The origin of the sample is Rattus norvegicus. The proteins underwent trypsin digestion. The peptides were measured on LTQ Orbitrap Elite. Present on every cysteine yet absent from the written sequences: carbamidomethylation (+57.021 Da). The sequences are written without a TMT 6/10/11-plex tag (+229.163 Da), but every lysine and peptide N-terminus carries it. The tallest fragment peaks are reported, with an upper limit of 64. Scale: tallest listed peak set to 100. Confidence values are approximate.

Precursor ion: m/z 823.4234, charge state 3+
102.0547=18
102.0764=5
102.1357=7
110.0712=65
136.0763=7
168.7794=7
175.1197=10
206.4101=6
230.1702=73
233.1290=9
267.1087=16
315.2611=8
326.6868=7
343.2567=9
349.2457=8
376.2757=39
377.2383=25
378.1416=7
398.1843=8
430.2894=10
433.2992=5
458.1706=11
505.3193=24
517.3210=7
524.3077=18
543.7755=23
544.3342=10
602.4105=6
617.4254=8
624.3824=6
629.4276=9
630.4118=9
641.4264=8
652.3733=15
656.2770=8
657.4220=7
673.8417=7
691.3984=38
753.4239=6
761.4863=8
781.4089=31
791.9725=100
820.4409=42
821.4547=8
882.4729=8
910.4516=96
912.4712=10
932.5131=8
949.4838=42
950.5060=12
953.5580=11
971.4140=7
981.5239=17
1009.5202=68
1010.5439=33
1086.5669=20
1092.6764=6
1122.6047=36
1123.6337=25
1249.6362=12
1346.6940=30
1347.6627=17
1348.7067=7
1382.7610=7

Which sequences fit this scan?
FFQEEVIPYHEEWEK (0.99)

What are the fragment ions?
376.2757	y1
505.3193	y2
691.3984	y3
820.4409	y4
949.4838	y5
543.7755	y6^2
377.2383	b1
524.3077	b2
781.4089	b4
910.4516	b5
1009.5202	b6
1122.6047	b7
349.2457	a1
981.5239	a6
267.1087	int HE
398.1843	int PYH
102.0547	immonium E
110.0712	immonium H
136.0763	immonium Y
230.1702	intact tag

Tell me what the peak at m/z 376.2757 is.
Ion: y1. m/z: 376.2757. Corresponds to the last residue (K), charge 1+.

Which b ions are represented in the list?
b1, b2, b4, b5, b6 and b7.

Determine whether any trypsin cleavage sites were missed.
It has none.